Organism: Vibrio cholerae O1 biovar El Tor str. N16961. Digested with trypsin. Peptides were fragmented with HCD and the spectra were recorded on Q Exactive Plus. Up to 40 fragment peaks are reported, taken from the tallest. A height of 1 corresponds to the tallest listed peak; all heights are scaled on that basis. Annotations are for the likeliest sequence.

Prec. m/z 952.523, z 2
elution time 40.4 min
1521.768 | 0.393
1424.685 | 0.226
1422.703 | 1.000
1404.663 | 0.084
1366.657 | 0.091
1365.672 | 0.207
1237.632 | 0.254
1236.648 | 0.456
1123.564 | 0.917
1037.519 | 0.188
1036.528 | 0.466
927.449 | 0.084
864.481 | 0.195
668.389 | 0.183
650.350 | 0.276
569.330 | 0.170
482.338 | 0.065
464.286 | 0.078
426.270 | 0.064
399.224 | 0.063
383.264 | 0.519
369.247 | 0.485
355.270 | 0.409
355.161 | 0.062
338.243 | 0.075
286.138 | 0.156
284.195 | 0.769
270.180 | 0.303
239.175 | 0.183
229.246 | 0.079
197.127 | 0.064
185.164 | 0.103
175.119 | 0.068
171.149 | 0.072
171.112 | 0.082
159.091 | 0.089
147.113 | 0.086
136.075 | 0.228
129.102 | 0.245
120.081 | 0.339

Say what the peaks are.
147.113 y1 +K; 464.286 y4 +GFI; 650.350 y6 +GE; 864.481 y8 +TL; 1036.528 y10 +GD; 1123.564 y11 +S; 1236.648 y12 +L; 1365.672 y13 +E; 1422.703 y14 +G; 1521.768 y15 +V; 171.112 b2 +IG; 284.195 b3 +I; 383.264 b4 +V; 482.338 b5 +V; 668.389 b7 +GE; 129.102 y1-H2O; 355.270 a4; 270.180 int(GIV); 286.138 int(VGE); 369.247 int(GIVV); 399.224 int(VGEL); 120.081 F immonium

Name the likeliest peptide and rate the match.
#1 IGIVVGELSGDTLGEGFIK (99%)